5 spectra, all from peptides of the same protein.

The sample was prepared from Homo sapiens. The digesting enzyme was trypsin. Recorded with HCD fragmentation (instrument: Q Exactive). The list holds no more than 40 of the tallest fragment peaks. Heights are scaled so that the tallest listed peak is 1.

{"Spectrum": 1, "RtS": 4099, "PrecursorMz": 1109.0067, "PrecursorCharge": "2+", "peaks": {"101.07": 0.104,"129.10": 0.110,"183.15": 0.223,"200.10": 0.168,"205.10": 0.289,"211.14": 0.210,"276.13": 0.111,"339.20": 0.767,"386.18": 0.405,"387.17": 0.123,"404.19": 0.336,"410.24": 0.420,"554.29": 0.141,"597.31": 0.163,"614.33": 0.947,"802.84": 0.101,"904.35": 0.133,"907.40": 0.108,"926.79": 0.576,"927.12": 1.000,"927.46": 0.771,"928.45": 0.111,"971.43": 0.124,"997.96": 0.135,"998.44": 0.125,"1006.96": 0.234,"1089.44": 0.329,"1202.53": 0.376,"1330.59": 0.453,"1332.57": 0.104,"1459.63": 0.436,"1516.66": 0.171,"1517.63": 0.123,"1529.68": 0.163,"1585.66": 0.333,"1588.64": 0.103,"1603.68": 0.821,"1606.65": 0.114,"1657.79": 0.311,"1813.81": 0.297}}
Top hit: YLC(cam)GAHSDGQLQEGSPIQAW (confident, 99%)
Assignments: y1 (205.10) | y2 (276.13) | y3 (404.19) | y5 (614.33) | b8 (904.35) | b10 (1089.44) | b11 (1202.53) | b12 (1330.59) | b13 (1459.63) | b14 (1516.66) | b15 (1603.68) | b17 (1813.81) | b17++ (907.40) | b18++ (971.43) | b19++ (1006.96) | y3-H2O (386.18) | y3-NH3 (387.17) | y5-NH3 (597.31) | y9-NH3 (998.44) | b15-H2O (1585.66) | b19-H2O++ (997.96) | internal-PI-CO (183.15) | internal-QA (200.10) | internal-PI (211.14) | internal-PIQ (339.20) | internal-PIQA (410.24) | imm Q (101.07)

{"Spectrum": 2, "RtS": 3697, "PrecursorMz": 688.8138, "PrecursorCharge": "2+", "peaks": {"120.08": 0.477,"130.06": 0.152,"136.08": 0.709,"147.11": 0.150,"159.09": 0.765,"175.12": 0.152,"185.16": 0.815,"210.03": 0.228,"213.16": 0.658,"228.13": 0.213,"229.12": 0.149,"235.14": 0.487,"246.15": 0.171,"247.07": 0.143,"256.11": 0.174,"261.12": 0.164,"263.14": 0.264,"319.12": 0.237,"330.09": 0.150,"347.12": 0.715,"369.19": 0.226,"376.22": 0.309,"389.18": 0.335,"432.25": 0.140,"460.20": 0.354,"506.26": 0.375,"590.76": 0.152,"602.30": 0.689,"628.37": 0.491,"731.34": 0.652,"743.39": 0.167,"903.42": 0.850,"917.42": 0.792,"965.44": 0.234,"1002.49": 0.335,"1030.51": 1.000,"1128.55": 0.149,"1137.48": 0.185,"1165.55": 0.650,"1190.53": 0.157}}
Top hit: WC(cam)LWEGAQNGR (confident, 99%)
Assignments: y1 (175.12) | y6 (602.30) | y7 (731.34) | y8 (917.42) | y9 (1030.51) | y10 (1190.53) | b2 (347.12) | b3 (460.20) | a2 (319.12) | imm W (159.09)

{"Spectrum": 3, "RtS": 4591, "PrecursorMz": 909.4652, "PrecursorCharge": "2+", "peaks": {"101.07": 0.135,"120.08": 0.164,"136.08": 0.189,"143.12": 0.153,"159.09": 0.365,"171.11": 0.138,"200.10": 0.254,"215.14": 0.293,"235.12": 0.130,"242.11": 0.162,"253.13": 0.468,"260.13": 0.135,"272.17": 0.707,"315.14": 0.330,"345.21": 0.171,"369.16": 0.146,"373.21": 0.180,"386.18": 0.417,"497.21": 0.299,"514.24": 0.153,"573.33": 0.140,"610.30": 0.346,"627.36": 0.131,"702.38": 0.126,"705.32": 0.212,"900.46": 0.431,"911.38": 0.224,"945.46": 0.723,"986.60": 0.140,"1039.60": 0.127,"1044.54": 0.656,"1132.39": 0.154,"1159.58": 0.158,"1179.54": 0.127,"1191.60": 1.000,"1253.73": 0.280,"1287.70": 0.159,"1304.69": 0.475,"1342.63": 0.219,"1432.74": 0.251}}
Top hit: QAWQLFVNEESTIPR (confident, 99%)
Assignments: y2 (272.17) | y5 (573.33) | y6 (702.38) | y8 (945.46) | y9 (1044.54) | y10 (1191.60) | y11 (1304.69) | y12 (1432.74) | b2 (200.10) | b3 (386.18) | b4 (514.24) | b3-NH3 (369.16) | b4-NH3 (497.21) | b5-NH3 (610.30) | a1 (101.07) | prec-H2O++ (900.46) | internal-TI (215.14) | internal-WQ (315.14) | imm F (120.08) | imm W (159.09)

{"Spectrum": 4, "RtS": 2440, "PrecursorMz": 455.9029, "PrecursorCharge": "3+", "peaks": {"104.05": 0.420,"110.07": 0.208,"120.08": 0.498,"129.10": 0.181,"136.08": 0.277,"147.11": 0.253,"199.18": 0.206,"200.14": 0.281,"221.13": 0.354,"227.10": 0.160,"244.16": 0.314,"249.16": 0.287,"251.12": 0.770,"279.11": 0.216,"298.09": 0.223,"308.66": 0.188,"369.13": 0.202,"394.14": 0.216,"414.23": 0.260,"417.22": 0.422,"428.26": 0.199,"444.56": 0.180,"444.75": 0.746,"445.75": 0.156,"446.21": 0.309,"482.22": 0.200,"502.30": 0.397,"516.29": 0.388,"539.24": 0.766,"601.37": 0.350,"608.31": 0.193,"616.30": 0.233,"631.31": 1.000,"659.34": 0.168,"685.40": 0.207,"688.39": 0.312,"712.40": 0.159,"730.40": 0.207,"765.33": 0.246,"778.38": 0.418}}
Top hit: HC(cam)ALGPEVANVAK (confident, 99%)
Assignments: y1 (147.11) | y5 (502.30) | y6 (601.37) | y7 (730.40) | y8++ (414.23) | b2 (298.09) | b3 (369.13) | b4 (482.22) | b5 (539.24) | b7 (765.33) | y1-H2O (129.10) | y2-H2O (200.14) | y7-H2O (712.40) | imm H (110.07)

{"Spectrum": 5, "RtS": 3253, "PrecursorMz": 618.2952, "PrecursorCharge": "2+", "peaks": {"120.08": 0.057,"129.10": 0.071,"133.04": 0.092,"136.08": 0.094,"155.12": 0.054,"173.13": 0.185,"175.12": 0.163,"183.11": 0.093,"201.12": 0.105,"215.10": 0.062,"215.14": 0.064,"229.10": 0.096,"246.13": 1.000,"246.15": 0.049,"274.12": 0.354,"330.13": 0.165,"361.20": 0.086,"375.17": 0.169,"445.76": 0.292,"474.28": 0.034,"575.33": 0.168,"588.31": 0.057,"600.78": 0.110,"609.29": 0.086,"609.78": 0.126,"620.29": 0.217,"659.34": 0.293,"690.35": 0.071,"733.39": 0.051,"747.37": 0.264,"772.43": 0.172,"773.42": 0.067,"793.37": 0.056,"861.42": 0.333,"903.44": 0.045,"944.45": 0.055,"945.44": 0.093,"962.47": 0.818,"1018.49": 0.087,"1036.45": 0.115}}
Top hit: C(cam)LTNGDTLWR (confident, 99%)
Assignments: y1 (175.12) | y2 (361.20) | y3 (474.28) | y4 (575.33) | y5 (690.35) | y6 (747.37) | y7 (861.42) | y8 (962.47) | b2 (274.12) | b3 (375.17) | y8-H2O (944.45) | y8-NH3 (945.44) | a1 (133.04) | a2 (246.13) | prec-H2O++ (609.29) | prec-NH3++ (609.78) | internal-LT (215.14)

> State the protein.
Polymeric immunoglobulin receptor (PIGR, P01833).

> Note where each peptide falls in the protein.
HCALGPEVANVAK (256-268), YLCGAHSDGQLQEGSPIQAW (323-342), QAWQLFVNEESTIPR (340-354), WCLWEGAQNGR (384-394), CLTNGDTLWR (441-450).

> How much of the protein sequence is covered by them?
9% of the protein: 66 of 764 residues.